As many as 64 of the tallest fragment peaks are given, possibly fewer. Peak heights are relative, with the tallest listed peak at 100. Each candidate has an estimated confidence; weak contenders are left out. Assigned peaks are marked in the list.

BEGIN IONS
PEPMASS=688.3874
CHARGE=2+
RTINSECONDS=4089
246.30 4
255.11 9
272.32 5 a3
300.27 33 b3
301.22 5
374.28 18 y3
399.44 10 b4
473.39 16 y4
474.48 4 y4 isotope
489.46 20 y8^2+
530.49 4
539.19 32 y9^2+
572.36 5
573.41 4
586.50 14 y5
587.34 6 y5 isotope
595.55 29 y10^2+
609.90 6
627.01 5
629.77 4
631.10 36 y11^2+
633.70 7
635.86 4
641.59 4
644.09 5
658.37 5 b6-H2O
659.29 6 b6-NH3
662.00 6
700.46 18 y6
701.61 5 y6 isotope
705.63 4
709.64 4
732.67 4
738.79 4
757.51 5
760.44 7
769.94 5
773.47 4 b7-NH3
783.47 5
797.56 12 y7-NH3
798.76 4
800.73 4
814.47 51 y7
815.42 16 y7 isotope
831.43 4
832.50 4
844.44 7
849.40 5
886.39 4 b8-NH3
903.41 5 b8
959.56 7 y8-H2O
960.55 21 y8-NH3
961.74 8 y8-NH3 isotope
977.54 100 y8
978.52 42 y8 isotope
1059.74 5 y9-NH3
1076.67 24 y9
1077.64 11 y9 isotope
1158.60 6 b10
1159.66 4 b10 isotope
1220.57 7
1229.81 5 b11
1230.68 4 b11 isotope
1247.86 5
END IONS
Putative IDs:
  DALVYNNLVRAK [99%]
Modified residues: none
Mass error: -1.2 ppm
Cleavages seen: 11 of 11
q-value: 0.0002
Protein match: Fatty acid synthase subunit alpha (fas2, Q10289)
Location: 1649-1660
Organism: Schizosaccharomyces pombe
Order not fixed by the main ion series: none

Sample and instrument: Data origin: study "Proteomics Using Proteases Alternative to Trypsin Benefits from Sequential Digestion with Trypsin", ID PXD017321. Sample: Schizosaccharomyces pombe OY26. Sample details: strain: oy26; material: whole cell lysate; extract: in-gel digest with AspN. Digestion of the proteins employed Asp-N. The fragmentation method was CID, and the measurements were made on LTQ Orbitrap Elite. Expect fragment mass errors of up to 0.5 m/z.